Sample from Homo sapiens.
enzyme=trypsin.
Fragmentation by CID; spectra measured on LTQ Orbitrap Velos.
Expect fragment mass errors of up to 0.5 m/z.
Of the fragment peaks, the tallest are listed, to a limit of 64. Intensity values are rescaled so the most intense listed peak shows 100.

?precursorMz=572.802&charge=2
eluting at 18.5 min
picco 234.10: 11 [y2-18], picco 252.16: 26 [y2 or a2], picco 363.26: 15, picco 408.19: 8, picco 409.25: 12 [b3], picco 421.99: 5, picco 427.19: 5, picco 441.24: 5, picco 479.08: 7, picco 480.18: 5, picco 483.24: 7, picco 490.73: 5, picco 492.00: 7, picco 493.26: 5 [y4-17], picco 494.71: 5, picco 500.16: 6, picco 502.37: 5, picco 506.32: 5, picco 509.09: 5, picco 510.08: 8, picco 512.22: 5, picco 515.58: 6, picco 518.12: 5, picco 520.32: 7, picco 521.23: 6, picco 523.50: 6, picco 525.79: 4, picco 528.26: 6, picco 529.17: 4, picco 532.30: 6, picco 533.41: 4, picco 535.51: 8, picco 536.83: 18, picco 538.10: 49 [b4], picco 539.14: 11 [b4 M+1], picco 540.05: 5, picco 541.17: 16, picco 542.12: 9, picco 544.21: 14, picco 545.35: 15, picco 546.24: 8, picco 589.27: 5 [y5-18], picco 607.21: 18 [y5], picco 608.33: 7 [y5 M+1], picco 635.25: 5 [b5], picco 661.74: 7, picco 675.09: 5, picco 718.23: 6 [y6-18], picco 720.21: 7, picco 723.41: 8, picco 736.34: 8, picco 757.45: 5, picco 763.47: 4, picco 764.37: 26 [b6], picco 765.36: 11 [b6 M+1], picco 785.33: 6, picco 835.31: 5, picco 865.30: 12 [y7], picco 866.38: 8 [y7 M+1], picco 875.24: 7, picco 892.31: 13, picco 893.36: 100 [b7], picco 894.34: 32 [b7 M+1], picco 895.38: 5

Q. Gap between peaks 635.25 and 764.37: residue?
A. Delta = 129.12; match: glutamate (E) (residue mass 129.04).

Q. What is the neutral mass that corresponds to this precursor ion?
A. First m/z − 1.00728, then × 2: 1143.589 Da.

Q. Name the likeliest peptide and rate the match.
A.
1) R(+10.01)LEEPEEPK(+8.01) (secure, 99%)

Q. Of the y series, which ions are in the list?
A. y5 and y7.

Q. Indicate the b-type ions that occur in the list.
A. b3, b4, b5, b6 and b7.

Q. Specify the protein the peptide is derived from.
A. Eukaryotic translation initiation factor 3 subunit J (EIF3J, O75822), residues 98 to 106.

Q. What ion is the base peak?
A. It is b7 at m/z 893.36: the first 7 residues (RLEEPEE), charge 1+.